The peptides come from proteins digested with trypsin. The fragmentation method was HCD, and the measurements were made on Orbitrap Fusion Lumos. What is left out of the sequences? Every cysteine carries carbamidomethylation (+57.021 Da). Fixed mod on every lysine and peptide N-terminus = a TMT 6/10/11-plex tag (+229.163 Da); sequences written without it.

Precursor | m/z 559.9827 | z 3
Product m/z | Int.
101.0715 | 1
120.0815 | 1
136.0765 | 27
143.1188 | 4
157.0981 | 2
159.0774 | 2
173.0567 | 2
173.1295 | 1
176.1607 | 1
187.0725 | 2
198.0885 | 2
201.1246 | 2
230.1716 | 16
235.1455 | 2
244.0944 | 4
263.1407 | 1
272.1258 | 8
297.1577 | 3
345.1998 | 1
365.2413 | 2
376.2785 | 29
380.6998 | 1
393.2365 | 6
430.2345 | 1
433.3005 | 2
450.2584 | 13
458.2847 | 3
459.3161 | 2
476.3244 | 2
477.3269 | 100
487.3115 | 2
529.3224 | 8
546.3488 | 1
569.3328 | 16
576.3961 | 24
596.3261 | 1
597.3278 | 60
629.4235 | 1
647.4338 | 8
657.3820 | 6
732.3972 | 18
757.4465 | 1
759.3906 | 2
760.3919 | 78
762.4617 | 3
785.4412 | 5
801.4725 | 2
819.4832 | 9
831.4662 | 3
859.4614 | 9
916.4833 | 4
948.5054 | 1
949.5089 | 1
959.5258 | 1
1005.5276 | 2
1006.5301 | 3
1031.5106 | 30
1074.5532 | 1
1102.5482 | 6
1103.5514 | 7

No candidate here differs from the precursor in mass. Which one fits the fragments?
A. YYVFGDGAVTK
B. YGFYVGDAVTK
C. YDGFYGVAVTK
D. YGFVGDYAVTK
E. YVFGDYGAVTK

B = YGFYVGDAVTK. How many b and y ions does each candidate match? 9 for A, 14 for B, 7 for C, 9 for D and 7 for E.

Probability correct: 99%
Fragment annotation:
* 120.0815 = immonium F
* 136.0765 = immonium Y
* 157.0981 = internal VG
* 159.0774 = internal DA-CO
* 173.0567 = internal GD
* 173.1295 = internal VT-CO
* 187.0725 = internal DA
* 201.1246 = internal VT
* 230.1716 = whole tag
* 235.1455 = internal YV-CO
* 244.0944 = internal GDA
* 263.1407 = internal YV
* 272.1258 = internal VGD
* 365.2413 = a1
* 376.2785 = y1
* 393.2365 = b1
* 450.2584 = b2
* 459.3161 = y2-H2O
* 477.3269 = y2
* 569.3328 = a3
* 576.3961 = y3
* 597.3278 = b3
* 629.4235 = y4-H2O
* 647.4338 = y4
* 732.3972 = a4
* 760.3919 = b4
* 762.4617 = y5
* 801.4725 = y6-H2O
* 819.4832 = y6
* 831.4662 = a5
* 859.4614 = b5
* 916.4833 = b6
* 1031.5106 = b7
* 1074.5532 = a8
* 1102.5482 = b8
* 1103.5514 = b8 isotope